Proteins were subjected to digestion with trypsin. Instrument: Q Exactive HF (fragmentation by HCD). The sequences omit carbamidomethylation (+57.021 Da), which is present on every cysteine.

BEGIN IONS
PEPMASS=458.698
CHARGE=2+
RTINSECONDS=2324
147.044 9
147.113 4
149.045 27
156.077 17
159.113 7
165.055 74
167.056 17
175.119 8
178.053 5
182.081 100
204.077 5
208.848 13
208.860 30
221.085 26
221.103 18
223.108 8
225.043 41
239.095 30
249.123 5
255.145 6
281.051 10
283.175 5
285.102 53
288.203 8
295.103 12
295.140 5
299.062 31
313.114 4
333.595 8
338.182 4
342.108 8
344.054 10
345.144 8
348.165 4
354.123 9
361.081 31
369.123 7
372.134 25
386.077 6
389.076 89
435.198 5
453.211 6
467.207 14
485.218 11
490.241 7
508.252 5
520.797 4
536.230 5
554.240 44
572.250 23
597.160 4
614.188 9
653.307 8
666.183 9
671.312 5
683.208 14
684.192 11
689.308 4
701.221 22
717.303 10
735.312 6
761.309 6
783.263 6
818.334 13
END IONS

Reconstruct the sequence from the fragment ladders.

The neutral mass calculated from the precursor m/z 458.698 and charge 2+ is 915.381 Da.

The b ladder begins at 1.007 (a proton) and is read from the N-terminus:
b2 285.102: +284.095 = a gap consistent with H + M(+15.99)
b3 372.134: +87.032 = S
b4 485.218: +113.084 = L/I
b5 572.250: +87.032 = S
b6 735.312: +163.062 = Y
The whole peptide (MH+ - H2O) lies 163.07 above the last b ion, matching Y

Reading, N- to C-terminus: {284.095}SLSYY (unresolved stretches are given as masses). Mass does not tell L from I, so L stands for either.

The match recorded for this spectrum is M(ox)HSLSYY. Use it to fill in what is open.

- M(ox)H: calculated 284.094, observed 284.095
Its calculated mass is 915.380 Da, and the precursor gives 915.381.

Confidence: probable
Ion assignments: 182.081 y1, 345.144 y2, 285.102 b2, 372.134 b3, 485.218 b4, 572.250 b5, 735.312 b6, 221.103 b2-CH4SO, 354.123 b3-H2O, 467.207 b4-H2O, 508.252 b5-CH4SO, 554.240 b5-H2O, 671.312 b6-CH4SO, 717.303 b6-H2O, 338.182 internal-HSL